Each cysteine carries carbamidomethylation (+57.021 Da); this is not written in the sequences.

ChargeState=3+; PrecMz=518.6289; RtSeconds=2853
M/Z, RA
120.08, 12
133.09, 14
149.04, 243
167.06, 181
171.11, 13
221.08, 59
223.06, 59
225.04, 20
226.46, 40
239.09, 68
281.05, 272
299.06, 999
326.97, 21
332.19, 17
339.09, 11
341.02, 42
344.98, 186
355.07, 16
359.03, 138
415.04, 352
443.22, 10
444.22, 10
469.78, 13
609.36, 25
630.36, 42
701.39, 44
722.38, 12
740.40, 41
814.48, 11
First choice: TPPTVIMLAGLQGAGK (0.90)
Molecular formula: C69H120N18O20S
Theoretical neutral mass: 1552.8647 Da
Precursor error: +0.1 ppm
Bond coverage: 5 of 15
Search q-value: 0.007
Neutral mass: 1552.865 Da
Residues the ladder does not order: T1-I6, G10-Q12, G13-K16
Labelled peaks: [(332.19, "y(4)"), (630.36, "y(7)"), (701.39, "y(8)"), (814.48, "y(9)"), (609.36, "b(6)"), (740.40, "b(7)"), (443.22, "y(5)-NH3"), (722.38, "b(7)-H2O"), (171.11, "a(2)")]

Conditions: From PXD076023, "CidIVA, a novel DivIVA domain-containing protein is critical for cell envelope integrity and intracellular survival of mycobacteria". The sample: organism: Mycobacterium smegmatis; material: cell lysate immunoprecipitate; treatment: anti-FLAG pull-down; time: 12 h growth. The peptides come from proteins digested with trypsin. Mass spectrometer: orbitrap. Fragmentation method: HCD.